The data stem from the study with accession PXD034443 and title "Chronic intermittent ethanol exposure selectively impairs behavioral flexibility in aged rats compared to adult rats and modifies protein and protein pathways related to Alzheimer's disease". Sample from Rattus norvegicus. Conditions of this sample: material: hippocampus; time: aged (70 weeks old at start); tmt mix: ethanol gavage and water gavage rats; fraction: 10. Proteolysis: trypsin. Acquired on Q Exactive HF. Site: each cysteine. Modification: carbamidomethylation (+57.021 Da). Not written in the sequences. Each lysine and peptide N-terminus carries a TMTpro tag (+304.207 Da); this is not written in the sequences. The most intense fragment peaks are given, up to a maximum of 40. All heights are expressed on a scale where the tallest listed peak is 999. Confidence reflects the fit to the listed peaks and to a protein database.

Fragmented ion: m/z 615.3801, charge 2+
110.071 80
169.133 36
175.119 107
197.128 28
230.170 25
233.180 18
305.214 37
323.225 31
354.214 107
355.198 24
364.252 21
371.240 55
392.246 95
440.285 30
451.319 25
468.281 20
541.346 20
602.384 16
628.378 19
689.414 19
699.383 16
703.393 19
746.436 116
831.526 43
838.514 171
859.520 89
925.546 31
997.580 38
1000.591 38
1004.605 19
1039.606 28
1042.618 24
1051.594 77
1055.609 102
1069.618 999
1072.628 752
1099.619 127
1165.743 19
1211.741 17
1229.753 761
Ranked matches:
1) SPLSGIPVR, probability 99%
Molecular formula: C49[13C]7H97N13[15N]2O15; Calculated mass: 1228.7464 Da; Precursor error: -0.6 ppm; Intensity explained: 39%; Bonds covered: 6 of 8; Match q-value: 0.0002; Source protein: Sperm antigen with calponin homology and coiled-coil domains 1 (Specc1, A0A0G2K5D7)
Peaks accounted for: 175.119: y1; 305.214: tag ion; 354.214: y3-NH3; 364.252: a1; 371.240: y3; 392.246: b1; 541.346: y5; 602.384: b3; 628.378: y6; 689.414: b4; 746.436: b5; 831.526: a6; 838.514: y8; 859.520: b6; 1229.753: precursor